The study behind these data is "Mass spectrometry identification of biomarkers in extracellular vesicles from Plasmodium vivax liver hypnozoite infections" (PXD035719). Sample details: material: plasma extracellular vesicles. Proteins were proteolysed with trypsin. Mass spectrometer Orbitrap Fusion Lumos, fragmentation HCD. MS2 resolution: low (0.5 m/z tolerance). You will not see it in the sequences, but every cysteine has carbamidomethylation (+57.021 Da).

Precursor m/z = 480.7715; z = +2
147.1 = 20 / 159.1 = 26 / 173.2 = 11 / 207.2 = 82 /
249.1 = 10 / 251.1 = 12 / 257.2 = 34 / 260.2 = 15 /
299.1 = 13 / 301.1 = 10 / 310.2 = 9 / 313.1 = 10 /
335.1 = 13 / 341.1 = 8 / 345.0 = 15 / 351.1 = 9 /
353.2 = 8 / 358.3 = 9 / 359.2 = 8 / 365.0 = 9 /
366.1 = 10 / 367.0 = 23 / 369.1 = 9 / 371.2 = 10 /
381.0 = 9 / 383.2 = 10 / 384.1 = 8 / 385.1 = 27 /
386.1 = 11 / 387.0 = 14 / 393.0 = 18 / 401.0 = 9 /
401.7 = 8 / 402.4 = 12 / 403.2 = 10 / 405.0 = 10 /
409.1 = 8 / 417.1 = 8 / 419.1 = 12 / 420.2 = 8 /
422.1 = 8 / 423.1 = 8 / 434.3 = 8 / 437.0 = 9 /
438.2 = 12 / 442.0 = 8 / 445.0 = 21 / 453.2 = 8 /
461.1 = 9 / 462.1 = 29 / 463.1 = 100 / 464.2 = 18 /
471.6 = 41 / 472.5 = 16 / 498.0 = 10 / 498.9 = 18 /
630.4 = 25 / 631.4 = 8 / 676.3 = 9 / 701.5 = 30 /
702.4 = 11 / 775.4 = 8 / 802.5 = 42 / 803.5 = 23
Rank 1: SATAQEIIK
How sure: 0.99
Molecular formula: C41H73N11O15
Bonds covered: 4 of 8
Cleavage: one end was not made by the enzyme
Residues the ladder does not order: S1-A2, Q5-I8
Peak labels: 147.1: y1, 159.1: b2, 260.2: b3 or y2, 313.1: b4-H2O, 471.6: prec-H2O++, 630.4: y5, 631.4: y5 iso1, 701.5: y6, 702.4: y6 iso1, 802.5: y7, 803.5: y7 iso1